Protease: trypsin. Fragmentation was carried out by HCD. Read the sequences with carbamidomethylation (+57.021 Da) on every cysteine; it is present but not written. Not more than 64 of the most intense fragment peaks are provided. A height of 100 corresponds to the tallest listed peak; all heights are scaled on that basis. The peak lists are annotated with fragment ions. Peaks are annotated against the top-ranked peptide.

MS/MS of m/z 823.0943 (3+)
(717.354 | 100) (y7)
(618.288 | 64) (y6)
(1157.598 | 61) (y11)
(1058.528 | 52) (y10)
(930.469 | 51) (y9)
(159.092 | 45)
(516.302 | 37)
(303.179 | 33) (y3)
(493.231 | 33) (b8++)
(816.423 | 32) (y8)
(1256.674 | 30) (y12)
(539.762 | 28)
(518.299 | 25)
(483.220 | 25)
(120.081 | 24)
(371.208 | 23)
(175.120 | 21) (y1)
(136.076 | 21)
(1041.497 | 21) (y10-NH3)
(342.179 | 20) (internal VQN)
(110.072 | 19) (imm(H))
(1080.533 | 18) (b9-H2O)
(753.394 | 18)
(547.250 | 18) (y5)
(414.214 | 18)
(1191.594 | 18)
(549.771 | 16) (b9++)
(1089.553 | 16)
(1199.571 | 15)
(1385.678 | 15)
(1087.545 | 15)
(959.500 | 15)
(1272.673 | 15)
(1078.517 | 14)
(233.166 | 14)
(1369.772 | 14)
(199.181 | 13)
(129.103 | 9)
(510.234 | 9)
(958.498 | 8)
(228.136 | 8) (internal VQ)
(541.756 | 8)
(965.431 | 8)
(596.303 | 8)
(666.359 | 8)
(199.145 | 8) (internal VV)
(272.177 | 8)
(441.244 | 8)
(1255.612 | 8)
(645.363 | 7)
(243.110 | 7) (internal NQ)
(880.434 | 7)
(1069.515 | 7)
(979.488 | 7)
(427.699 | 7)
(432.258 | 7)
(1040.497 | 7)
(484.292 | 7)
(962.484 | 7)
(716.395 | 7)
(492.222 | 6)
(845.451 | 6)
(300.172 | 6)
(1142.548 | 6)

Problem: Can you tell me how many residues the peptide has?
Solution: Residues: 22.

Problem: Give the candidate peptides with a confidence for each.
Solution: (ac)-HHLTPDNQLLVVQNVVAEDAGR, probability 0.90

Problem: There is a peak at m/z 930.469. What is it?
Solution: m/z: 930.469 | Ion: y9 | Description: the last 9 residues (NVVAEDAGR), charge 1+

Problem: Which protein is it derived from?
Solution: Leucine-rich repeats and immunoglobulin-like domains protein 1 (LRIG1, Q96JA1), residues 739 to 760.